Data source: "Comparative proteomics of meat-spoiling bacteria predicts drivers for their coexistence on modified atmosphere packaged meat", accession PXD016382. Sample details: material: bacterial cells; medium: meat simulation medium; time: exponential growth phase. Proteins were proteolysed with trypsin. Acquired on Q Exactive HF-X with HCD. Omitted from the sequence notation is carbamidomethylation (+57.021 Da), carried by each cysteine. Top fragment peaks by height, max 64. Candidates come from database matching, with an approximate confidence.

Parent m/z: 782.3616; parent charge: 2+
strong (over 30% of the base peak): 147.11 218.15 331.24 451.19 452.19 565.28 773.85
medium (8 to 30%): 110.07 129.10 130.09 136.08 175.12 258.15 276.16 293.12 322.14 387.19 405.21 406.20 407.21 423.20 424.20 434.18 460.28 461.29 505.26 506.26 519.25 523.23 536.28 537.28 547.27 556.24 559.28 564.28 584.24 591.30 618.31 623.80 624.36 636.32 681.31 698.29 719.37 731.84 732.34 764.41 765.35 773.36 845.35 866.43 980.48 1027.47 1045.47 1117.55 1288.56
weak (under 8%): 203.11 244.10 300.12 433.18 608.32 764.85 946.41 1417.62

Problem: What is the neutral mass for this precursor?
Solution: 1562.709 Da, calculated as (m/z − 1.00728) × 2.

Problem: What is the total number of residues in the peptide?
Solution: Number of residues: 13.

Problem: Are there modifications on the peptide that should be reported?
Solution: No, none.

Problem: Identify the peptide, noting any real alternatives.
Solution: TTDEHNFTVNEEK
Conf.: 99%

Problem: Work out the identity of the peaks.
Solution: precursor-NH3²⁺ 773.85, y1 147.11, y4 519.25, y2 276.16, y8 980.48, y6 719.37, y1-H2O 129.10, y5 618.31, precursor-H2O²⁺ 773.36, y2-H2O 258.15, y9²⁺ 559.28, y1-NH3 130.09, y11²⁺ 681.31, b5 584.24, y7 866.43, y9 1117.55, b6 698.29, b7 845.35, b11 1288.56, b9 1045.47, y10²⁺ 623.80, b9-H2O 1027.47, a5 556.24, y12²⁺+i 732.34, y3-H2O 387.19, immonium H 110.07, y3 405.21, y12²⁺ 731.84, b2 203.11, b12 1417.62, b8 946.41, b3-H2O 300.12